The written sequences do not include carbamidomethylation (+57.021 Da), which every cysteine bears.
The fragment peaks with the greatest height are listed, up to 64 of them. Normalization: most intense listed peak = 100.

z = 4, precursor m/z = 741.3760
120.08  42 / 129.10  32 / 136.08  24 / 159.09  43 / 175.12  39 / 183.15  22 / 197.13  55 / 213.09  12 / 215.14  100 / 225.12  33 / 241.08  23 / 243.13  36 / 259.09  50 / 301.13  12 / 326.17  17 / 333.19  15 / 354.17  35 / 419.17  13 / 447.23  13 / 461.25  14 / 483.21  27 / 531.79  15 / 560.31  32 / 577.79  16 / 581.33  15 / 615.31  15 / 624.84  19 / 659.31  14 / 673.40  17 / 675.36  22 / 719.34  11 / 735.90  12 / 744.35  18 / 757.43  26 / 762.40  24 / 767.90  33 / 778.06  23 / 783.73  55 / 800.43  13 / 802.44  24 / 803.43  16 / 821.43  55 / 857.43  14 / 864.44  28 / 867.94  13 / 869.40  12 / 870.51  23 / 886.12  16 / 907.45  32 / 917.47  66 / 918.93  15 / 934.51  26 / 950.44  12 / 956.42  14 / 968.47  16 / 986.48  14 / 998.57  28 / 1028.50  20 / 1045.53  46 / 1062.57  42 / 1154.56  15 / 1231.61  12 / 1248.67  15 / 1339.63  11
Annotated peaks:
  175.12 y1
  821.43 y6
  934.51 y7
  1062.57 y8
  531.79 y8^2
  581.33 y9^2
  1248.67 y10
  624.84 y10^2
  675.36 y11^2
  767.90 y14^2
  803.43 y15^2
  867.94 y16^2
  783.73 y21^3
  864.44 y23^3
  907.45 y24^3
  243.13 b2
  986.48 b8
  757.43 y6-CH4SO
  870.51 y7-CH4SO
  998.57 y8-CH4SO
  735.90 y14-CH4SO^2
  225.12 b2-H2O
  354.17 b3-H2O
  483.21 b4-H2O
  968.47 b8-H2O
  1339.63 b11-H2O
  215.14 a2
  241.08 int. EE-H2O
  259.09 int. EE
Sequences that fit:
- ELEEISERLEEAGGATSVQIEM[+15.9949]NKKR [near certain, 99%]
Modifications: oxidation on M22
Chemical formula: C122H208N36O47S
Calculated monoisotopic mass: 2961.4713 Da
Intensity explained: 53%
Backbone bonds with an ion: 14 of 25

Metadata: Sampled organism(s): Homo sapiens. For digestion, trypsin was used. Peptides were fragmented with HCD.